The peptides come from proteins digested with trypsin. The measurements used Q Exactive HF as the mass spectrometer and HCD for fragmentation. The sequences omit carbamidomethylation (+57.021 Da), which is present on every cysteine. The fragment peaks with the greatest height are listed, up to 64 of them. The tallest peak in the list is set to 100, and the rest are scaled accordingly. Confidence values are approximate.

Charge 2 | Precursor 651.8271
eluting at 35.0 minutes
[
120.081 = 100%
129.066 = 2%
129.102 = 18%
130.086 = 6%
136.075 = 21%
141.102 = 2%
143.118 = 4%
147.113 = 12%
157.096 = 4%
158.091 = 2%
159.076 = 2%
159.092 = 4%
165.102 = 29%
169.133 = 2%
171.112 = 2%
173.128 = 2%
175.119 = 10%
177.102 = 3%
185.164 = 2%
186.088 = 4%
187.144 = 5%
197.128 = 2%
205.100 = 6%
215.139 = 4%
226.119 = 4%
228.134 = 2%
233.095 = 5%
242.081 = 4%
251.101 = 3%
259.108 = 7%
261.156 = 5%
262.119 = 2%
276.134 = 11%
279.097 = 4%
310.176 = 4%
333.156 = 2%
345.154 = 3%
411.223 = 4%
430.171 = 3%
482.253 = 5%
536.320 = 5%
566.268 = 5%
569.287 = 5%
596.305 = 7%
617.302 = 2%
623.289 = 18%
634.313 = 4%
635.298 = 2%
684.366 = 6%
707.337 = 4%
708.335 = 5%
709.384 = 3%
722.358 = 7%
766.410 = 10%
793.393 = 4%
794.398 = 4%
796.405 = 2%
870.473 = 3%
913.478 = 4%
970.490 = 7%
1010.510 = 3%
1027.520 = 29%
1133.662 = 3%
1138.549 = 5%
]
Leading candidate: FQGGFGLNATYK
Assignment confidence: 50%
Not ruled out: FQGGFGINATYK (50%)
Mass alone cannot separate the I and L versions.
Peak annotations (top candidate): 147.11 = y1, 310.18 = y2, 411.22 = y3, 482.25 = y4, 596.31 = y5, 709.38 = y6, 766.41 = y7, 913.48 = y8, 970.49 = y9, 1027.52 = y10, 276.13 = b2, 333.16 = b3, 129.10 = y1-H2O, 130.09 = y1-NH3, 569.29 = y11-H2O^2, 259.11 = b2-NH3, 143.12 = internal-GL-CO, 158.09 = internal-QG-CO, 171.11 = internal-GL, 186.09 = internal-QG, 228.13 = internal-LN, 262.12 = internal-GGF, 120.08 = imm F, 136.08 = imm Y